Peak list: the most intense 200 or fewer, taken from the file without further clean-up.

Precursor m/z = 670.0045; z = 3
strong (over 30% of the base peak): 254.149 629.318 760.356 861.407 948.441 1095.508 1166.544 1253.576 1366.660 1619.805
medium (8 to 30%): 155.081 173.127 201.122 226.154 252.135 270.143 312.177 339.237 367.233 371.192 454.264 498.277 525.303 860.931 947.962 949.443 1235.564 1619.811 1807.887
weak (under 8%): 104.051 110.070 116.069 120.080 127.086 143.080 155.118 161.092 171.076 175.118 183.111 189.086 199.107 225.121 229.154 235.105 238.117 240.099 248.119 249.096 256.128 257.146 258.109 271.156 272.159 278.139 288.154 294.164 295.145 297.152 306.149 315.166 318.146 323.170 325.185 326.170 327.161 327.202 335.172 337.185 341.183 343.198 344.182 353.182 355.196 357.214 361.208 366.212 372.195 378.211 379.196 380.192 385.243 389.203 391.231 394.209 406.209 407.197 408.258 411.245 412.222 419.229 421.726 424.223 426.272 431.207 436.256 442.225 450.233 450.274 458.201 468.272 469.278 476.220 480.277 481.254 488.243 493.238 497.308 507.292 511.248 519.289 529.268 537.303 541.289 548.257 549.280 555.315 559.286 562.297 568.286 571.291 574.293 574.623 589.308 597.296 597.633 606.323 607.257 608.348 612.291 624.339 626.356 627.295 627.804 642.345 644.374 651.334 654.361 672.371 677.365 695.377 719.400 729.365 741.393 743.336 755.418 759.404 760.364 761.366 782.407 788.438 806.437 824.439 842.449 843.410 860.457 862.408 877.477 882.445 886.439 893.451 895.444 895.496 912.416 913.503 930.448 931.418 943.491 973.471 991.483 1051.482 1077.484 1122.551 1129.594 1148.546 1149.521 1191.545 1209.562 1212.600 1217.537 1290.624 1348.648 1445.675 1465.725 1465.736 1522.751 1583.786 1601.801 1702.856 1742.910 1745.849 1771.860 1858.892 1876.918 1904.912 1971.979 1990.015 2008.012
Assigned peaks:
- imm. M, 104.051
- imm. H, 110.070
- imm. F, 120.080
- int(PG-CO), 127.086
- int(PG), 155.081
- int(ST-CO), 161.092
- int(ST-H2O), 171.076
- a2, 173.127
- y1, 175.118
- b2-H2O, 183.111
- int(ST), 189.086
- int(TP), 199.107
- b2, 201.122
- int(TPG-H2O), 238.117
- int(PGV), 254.149
- int(TPG), 256.128
- b3-H2O, 270.143
- int(ISA), 272.159
- b3, 288.154
- y2, 312.177
- y5²⁺, 315.166
- int(MSV), 318.146
- int(TPGV), 355.196
- int(GVIS), 357.214
- a4, 361.208
- int(PGVI), 367.233
- b4-H2O, 371.192
- b4-H2O isotope, 372.195
- b4, 389.203
- y3, 411.245
- int(ISAF), 419.229
- y7²⁺, 431.207
- int(PGVIS), 454.264
- y4-NH3, 481.254
- y4, 498.277
- int(PGVISA), 525.303
- y9²⁺, 548.257
- y5-NH3, 612.291
- b7-H2O, 624.339
- y11²⁺, 627.295
- y5, 629.318
- b7, 642.345
- y6-NH3, 743.336
- y6, 760.356
- y6 isotope, 761.366
- y16²⁺, 860.931
- y7, 861.407
- y7 isotope, 862.408
- y17-H2O²⁺, 895.444
- b10-H2O, 895.496
- b10, 913.503
- y8-NH3, 931.418
- y18²⁺, 947.962
- y8, 948.441
- y8 isotope, 949.443
- y9, 1095.508
- b12-H2O, 1129.594
- y10-NH3, 1149.521
- y10, 1166.544
- y11-H2O, 1235.564
- y11, 1253.576
- y12-H2O, 1348.648
- y12, 1366.660
- y13, 1465.725
- y14, 1522.751
- y15-H2O, 1601.801
- y15, 1619.805
- y16-H2O, 1702.856
- y17, 1807.887
- y18-H2O, 1876.918
Hits:
1) LSSTPGVISAFSTMMSVHR [confident]
PTMs: none
Elemental formula: C86H142N24O27S2
Monoisotopic mass: 2006.9918 Da
Precursor mass error: -0.0 ppm
Bond coverage: 18 of 18
Order not shown by the fragments: none

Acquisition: Sampled organism(s): Sus scrofa domesticus. Sperm pellets extracted in urea/thiourea/CHAPS buffer, cleaned by 1D SDS-PAGE, in-gel trypsin digestion; nanoLC C18 180 min gradient on TripleTOF 5600, data-dependent acquisition for the spectral library and SWATH for quantification. Digestion: trypsin. The instrument used was TripleTOF 5600.